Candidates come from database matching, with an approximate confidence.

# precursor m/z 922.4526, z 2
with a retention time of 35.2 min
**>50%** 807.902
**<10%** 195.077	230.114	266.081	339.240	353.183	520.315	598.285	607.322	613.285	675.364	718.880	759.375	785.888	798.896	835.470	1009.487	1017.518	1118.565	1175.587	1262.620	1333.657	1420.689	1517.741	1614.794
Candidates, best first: {"TQPPSASGTPGQRVTISC[Carbamidomethyl]": 0.99}
Calculated mass: 1842.8894 Da
Precursor error: +0.7 ppm
Matched intensity: 87%
Backbone bonds with an ion: 9 of 17
Measured neutral mass: 1842.891 Da
Residues the ladder does not order: T1-Q2, P10-I16, S17-C18
Fragment annotation:
y(16)(2+): 807.902
y(9): 1017.518
y(16): 1614.794
b(2): 230.114
y(16)-18(2+): 798.896
y(15): 1517.741
y(12): 1262.620
y(15)(2+): 759.375
y(11): 1175.587
y(14): 1420.689
y(2): 266.081
PPSA internal: 353.183
y(13): 1333.657
y(10): 1118.565

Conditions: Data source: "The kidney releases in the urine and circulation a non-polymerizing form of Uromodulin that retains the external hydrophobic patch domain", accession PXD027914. The sample was sourced from Homo sapiens. Experimental condition: method: Orbitrap Fusion Lumos, chymotrypsin digest, EThcD. Enzyme used for proteolysis: chymotrypsin. Peptide fragmentation: HCD.